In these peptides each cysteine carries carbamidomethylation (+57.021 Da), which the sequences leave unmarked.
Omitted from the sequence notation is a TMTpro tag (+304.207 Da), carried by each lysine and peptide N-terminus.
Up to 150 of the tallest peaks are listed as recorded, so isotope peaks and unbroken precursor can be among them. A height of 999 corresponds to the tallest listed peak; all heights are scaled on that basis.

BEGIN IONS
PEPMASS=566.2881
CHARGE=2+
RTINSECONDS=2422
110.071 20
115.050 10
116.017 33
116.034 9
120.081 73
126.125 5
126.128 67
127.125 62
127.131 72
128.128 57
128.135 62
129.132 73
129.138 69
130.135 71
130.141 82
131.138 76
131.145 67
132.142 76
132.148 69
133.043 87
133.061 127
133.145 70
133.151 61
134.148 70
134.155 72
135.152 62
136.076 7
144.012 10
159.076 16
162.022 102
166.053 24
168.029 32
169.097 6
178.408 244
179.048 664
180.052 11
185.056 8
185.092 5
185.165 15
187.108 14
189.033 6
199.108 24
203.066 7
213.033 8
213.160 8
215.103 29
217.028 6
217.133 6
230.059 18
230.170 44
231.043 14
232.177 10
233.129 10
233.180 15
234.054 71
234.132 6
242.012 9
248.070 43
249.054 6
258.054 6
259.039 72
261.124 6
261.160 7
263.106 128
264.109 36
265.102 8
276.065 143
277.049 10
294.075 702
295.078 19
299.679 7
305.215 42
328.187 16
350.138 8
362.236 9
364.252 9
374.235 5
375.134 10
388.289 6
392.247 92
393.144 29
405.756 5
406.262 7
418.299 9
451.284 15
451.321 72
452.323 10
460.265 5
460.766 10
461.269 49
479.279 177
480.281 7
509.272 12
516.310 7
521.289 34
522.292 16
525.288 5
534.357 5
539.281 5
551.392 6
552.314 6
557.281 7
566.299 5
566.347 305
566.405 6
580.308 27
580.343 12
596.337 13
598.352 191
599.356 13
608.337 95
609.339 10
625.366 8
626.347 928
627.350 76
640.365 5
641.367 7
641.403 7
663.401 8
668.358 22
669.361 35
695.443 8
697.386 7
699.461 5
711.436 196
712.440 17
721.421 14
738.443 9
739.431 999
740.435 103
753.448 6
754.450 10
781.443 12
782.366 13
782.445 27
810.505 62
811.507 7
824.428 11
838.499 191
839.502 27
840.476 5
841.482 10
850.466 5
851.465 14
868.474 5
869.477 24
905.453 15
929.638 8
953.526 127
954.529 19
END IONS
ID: SSFLVDC
Chance of being right: 99%
Elemental formula: C43[13C]7H79N9[15N]2O16S | Precursor mass error: +1.2 ppm | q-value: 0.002 | Protein: Filamin-B (FLNB, O75369) | Species: Homo sapiens | Precursor neutral mass: 1130.562 Da
Explained peaks:
120.081 Imm-F
126.125 tag reporter
126.128 tag reporter
127.125 tag reporter
127.131 tag reporter
128.128 tag reporter
128.135 tag reporter
129.132 tag reporter
129.138 tag reporter
130.135 tag reporter
130.141 tag reporter
131.138 tag reporter
131.145 tag reporter
132.142 tag reporter
132.148 tag reporter
133.043 Imm-C(cam)
133.145 tag reporter
133.151 tag reporter
134.148 tag reporter
134.155 tag reporter
135.152 tag reporter
179.048 y1
180.052 y1 isotope
185.165 int LV-CO
187.108 int VD-CO
213.160 int LV
215.103 int VD
261.160 int FL
276.065 y2-H2O
294.075 y2
295.078 y2 isotope
305.215 cleaved tag
328.187 int LVD
364.252 a1
375.134 y3-H2O
392.247 b1
393.144 y3
451.284 a2
461.269 b2-H2O
479.279 b2
480.281 b2 isotope
557.281 prec-H2O++
598.352 a3
599.356 a3 isotope
608.337 b3-H2O
609.339 b3-H2O isotope
626.347 b3
627.350 b3 isotope
711.436 a4
712.440 a4 isotope
721.421 b4-H2O
739.431 b4
740.435 b4 isotope
810.505 a5
811.507 a5 isotope
838.499 b5
839.502 b5 isotope
953.526 b6
954.529 b6 isotope

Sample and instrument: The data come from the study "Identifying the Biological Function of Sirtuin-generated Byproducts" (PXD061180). Sample origin: Homo sapiens. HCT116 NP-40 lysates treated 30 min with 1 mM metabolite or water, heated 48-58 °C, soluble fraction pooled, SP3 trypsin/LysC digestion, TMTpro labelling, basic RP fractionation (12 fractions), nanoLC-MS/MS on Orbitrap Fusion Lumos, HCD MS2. The sample: strain: HCT116; material: cell lysate; extract: soluble fraction after 48-58 °C heat gradient; multiplexed treatments: water control, O-acetyl-ADP-ribose, ADP-ribose, nicotinamide, NAD, AMP (1 mM each). The peptides come from proteins digested with trypsin. Spectra from Orbitrap Fusion Lumos, fragmentation method HCD.